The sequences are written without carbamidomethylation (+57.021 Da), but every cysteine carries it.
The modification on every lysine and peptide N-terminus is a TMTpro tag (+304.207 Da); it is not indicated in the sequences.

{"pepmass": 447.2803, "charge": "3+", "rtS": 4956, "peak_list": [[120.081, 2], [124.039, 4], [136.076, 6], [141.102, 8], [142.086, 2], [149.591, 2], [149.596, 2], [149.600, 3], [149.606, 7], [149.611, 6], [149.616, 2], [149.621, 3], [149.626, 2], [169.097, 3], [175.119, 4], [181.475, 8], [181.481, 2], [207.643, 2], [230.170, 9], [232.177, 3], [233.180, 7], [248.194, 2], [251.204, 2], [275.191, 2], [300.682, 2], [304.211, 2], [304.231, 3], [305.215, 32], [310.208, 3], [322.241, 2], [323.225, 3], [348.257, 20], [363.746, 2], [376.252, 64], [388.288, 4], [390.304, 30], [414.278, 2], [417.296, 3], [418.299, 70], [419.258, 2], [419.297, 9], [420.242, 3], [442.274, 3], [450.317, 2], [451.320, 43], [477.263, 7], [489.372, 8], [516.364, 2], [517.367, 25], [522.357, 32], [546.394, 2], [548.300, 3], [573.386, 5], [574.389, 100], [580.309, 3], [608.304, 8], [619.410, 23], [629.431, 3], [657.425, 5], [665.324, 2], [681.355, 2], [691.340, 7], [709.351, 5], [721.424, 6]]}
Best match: LVGM(ox)PAK (99%)
Elemental formula: C48[13C]14H108N10[15N]4O15S
Monoisotopic mass: 1338.8190 Da
Error: +0.0 ppm
Matched intensity: 60%
Measured neutral mass: 1338.819 Da
Fragment assignments: 451.32 -> y1; 522.36 -> y2; 619.41 -> y3; 310.21 -> y3++; 418.30 -> b1; 517.37 -> b2; 574.39 -> b3; 721.42 -> b4; 657.43 -> b4-CH4SO; 390.30 -> a1; 489.37 -> a2; 546.39 -> a3; 141.10 -> internal-PA-CO; 169.10 -> internal-PA; 305.22 -> tag ion

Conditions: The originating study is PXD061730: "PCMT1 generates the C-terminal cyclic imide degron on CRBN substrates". Species listed for the study: Homo sapiens and Mus musculus. The sample: run type: fraction series; material: hippocampus; tmt channels: wild type and Crbn knockout mice (4 each); fraction: 7. Digestion of the proteins employed trypsin. Data were collected with HCD fragmentation on Orbitrap Eclipse.